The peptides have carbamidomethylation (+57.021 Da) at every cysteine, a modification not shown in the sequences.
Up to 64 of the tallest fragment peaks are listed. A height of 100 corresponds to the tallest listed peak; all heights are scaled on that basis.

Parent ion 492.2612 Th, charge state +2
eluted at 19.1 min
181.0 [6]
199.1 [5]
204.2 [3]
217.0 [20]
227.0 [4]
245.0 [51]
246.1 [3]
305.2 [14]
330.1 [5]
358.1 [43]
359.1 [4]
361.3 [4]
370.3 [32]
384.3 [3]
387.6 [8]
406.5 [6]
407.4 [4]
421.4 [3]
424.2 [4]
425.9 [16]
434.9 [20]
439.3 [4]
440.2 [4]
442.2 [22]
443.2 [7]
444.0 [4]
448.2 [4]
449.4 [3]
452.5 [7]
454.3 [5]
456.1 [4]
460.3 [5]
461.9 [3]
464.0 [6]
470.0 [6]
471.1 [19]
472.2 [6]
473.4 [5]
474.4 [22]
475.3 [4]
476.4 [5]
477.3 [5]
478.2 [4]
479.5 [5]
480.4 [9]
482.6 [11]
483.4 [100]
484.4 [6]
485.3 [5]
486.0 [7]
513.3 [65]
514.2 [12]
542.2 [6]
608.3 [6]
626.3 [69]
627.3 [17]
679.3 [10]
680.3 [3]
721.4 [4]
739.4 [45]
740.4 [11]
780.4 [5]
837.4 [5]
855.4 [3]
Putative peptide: DELLAHTGK [0.99]
Mods: none
Elemental formula: C42H70N12O15
Calculated monoisotopic mass: 982.5084 Da
Mass error: -0.5 ppm
Backbone bonds with an ion: 8 of 8
Neutral mass: 982.508 Da
Interpreted peaks: y2 = 204.2, a2 = 217.0, b2-H2O = 227.0, b2 = 245.0, y3 = 305.2, a3 = 330.1, b3 = 358.1, b3 iso1 = 359.1, y7^2+ = 370.3, y4-H2O = 424.2, y8-H2O^2+ = 425.9, y8^2+ = 434.9, y4 = 442.2, b4 = 471.1, b4 iso1 = 472.2, prec-H2O^2+ = 483.4, y5 = 513.3, y5 iso1 = 514.2, b5 = 542.2, y6-H2O = 608.3, y6 = 626.3, y6 iso1 = 627.3, b6 = 679.3, b6 iso1 = 680.3, y7-H2O = 721.4, y7 = 739.4, y7 iso1 = 740.4, b7 = 780.4, b8 = 837.4

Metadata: Note that the data were acquired on Orbitrap Fusion ETD with CID fragmentation. Fragment masses are of low resolution, good to about 0.5 m/z. No biological sample was used; the peptides were synthesised.